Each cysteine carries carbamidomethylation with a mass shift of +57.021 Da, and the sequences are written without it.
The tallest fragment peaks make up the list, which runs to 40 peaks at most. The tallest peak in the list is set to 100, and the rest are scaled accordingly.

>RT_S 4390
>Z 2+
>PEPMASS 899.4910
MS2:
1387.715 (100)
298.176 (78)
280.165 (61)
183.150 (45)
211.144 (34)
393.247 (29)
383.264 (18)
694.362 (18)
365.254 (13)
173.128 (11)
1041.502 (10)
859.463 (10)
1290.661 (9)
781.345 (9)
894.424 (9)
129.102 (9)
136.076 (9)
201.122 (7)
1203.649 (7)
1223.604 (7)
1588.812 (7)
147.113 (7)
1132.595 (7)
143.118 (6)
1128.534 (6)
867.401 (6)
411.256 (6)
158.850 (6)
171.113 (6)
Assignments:
129.102 y1-H2O
147.113 y1
173.128 internal-IS-CO
183.150 a2
201.122 internal-IS
211.144 b2
280.165 b3-H2O
298.176 b3
383.264 a4
393.247 b4-H2O
411.256 b4
694.362 y13 2+
859.463 y7
1132.595 y10
1203.649 y11
1290.661 y12
1387.715 y13
Top candidate: PISIPSASSVHDLFSLK
Posterior probability: 99%
Modifications: none | Precursor mass error: +0.1 ppm | Cleavages seen: 8 of 16 | Protein match: L-xylulose reductase (ASPBRDRAFT_46084, A0A1L9UB81) | Measured neutral mass: 1796.967 Da | Peptide ends: one end was not made by the enzyme

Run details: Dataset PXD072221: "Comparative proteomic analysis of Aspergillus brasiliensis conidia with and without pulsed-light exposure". Sample organism: Aspergillus brasiliensis CBS 101740. Recorded for this sample: strain: CBS 101740; material: conidia; treatment: pulsed light; dose: 1.24 J/cm2. For digestion, trypsin was used. Mass spectrometer: Q Exactive HF.